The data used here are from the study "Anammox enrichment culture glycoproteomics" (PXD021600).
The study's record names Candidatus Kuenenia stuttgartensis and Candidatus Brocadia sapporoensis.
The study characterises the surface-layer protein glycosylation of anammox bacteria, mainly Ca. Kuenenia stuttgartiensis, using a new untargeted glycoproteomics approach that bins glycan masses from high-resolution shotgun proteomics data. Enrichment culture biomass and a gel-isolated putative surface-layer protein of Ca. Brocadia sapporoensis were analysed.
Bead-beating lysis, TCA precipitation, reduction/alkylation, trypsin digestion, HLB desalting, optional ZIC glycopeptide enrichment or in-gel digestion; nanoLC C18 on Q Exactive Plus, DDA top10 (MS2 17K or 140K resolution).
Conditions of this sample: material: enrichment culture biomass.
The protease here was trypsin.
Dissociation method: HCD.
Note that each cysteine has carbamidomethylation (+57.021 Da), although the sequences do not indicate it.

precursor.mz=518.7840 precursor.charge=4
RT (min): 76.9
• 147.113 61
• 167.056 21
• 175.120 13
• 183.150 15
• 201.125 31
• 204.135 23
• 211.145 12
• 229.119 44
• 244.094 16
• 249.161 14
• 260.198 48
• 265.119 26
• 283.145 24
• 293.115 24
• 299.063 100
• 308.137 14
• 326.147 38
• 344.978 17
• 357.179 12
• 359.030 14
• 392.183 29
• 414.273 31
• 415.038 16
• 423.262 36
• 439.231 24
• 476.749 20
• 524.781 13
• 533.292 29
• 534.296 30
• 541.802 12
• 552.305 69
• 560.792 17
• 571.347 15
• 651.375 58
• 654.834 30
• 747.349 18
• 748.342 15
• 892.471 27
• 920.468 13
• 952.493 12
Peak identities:
y1 +K: 147.113
y2 +L: 260.198
y3 +Y: 423.262
y4 +E: 552.305
y5 +V: 651.375
b3 +TSH: 326.147
b4 +L: 439.231
b8: 952.493
b8++: 476.749
b9++ +L: 533.292
b11++ +QD: 654.834
y4-H2O: 534.296
b3-H2O: 308.137
b9-NH3++: 524.781
internal-DL-CO: 201.125
internal-DL: 229.119
internal-QD: 244.094
internal-EY-CO: 265.119
internal-EY: 293.115
internal-LQD: 357.179
internal-VEY: 392.183
Suggested sequence: TSHLKQQELQDLVEYLK, 99%
Modifications: none | Elemental formula: C92H150N24O30 | Calculated mass: 2071.0950 Da | Error: +5.7 ppm | Intensity explained: 61% | Backbone bonds with an ion: 10 of 16